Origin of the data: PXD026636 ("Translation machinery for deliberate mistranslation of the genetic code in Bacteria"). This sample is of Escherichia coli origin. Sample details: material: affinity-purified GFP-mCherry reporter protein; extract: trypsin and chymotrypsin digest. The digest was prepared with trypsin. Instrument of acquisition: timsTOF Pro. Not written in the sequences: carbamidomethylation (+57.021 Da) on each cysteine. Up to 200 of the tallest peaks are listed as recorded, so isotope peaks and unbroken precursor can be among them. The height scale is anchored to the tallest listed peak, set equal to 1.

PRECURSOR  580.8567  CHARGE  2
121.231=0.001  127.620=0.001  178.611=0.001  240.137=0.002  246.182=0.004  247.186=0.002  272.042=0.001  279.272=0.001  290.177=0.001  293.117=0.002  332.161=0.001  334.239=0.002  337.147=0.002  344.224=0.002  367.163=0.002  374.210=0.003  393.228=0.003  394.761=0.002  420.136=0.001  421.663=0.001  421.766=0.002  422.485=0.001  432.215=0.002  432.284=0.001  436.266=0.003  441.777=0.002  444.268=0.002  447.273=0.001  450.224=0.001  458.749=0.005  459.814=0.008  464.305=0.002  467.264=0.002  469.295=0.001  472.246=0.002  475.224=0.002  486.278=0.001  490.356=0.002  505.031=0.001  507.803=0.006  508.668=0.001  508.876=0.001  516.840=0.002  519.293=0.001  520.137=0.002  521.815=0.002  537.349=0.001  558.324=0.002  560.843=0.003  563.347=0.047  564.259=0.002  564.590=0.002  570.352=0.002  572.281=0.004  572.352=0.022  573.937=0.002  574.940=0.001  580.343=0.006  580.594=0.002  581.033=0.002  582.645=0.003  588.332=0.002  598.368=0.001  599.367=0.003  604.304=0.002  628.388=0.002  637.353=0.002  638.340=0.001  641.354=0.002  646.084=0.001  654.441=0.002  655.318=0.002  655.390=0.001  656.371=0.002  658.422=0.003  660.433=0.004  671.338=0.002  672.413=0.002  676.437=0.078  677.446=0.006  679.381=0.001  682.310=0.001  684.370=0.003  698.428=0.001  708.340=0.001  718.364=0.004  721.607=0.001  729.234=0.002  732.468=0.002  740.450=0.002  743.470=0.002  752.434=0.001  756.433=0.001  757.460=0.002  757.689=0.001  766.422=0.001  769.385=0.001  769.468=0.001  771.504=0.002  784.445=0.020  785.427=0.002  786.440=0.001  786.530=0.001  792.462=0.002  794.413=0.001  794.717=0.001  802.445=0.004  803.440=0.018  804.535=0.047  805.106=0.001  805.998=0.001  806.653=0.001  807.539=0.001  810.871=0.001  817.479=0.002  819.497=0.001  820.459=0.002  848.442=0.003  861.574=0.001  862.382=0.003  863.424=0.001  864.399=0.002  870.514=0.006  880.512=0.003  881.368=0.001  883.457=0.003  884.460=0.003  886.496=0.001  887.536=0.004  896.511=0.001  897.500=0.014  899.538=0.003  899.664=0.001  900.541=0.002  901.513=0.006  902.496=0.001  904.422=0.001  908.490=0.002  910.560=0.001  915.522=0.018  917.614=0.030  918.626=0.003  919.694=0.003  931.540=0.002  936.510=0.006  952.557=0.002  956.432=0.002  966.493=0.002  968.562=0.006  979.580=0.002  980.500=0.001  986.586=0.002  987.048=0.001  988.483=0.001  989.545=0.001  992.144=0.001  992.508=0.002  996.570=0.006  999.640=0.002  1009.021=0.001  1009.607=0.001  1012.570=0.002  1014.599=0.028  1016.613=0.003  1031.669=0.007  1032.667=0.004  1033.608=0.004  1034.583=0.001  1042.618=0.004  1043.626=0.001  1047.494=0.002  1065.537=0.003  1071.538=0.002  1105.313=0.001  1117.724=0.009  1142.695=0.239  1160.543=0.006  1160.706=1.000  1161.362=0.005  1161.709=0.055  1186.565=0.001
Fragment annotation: 246.182 y2 +VK, 563.347 y5 +GFL, 676.437 y6 +L, 804.535 y7 +K, 917.614 y8 +L, 1031.669 y9 +N, 802.445 b7, 915.522 b8 +L, 1014.599 b9 +V, 507.803 b9²⁺, 467.264 b4-H2O, 637.353 b6-H2O, 638.340 b6-NH3, 784.445 b7-H2O, 785.427 b7-NH3, 897.500 b8-H2O, 996.570 b9-H2O, 887.536 a8, 572.352 precursor-NH3²⁺, 1160.706 precursor, 677.446 y6 isotope, 1032.667 y9 isotope, 1161.709 precursor isotope
Leading candidate: ENLKLGFLVK (0.99)
Mods: none; Theoretical neutral mass: 1159.6965 Da; Intensity explained: 72%; Source protein: L-arabinose-binding periplasmic protein (araF, P02924); Observed mass: 1159.699 Da; Specificity: one end was not made by the enzyme; Residues the ladder does not order: G6-F7